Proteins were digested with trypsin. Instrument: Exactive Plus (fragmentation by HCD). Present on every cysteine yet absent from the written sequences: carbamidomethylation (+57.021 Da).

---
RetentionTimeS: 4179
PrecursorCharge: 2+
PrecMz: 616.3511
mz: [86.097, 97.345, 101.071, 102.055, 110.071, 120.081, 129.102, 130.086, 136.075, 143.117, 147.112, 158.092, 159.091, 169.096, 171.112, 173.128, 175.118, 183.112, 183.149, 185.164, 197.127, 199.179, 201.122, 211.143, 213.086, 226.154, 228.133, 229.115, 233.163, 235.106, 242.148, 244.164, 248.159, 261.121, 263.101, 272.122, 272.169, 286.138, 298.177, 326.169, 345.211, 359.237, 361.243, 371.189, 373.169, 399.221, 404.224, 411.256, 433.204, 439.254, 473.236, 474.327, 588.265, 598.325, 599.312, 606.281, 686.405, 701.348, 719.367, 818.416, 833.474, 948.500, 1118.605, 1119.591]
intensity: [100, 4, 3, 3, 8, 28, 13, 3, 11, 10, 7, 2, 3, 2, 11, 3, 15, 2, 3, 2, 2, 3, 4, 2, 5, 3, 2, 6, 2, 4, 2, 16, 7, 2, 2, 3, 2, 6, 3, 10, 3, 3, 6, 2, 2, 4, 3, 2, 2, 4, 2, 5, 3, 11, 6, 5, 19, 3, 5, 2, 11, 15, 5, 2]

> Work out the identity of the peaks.
y1 +K 147.11, y2 +T 248.16, y3 +I 361.24, y4 +I 474.33, y6 +PD 686.41, y7 +F 833.47, y8 +D 948.50, y10 +GI 1118.61, b2 +LG 171.11, b4 +ID 399.22, y1-H2O 129.10, y1-NH3 130.09, a2 143.12, int. ID-CO 201.12, int. PD 213.09, int. ID 229.12, int. DF-CO 235.11, int. DF 263.10, int. GID 286.14, int. PDI 326.17, int. GIDF 433.20, int. PDII 439.25, int. IDFP 473.24, imm(L/I) 86.10, imm(F) 120.08

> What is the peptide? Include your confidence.
* LGIDFPDIITK, 99%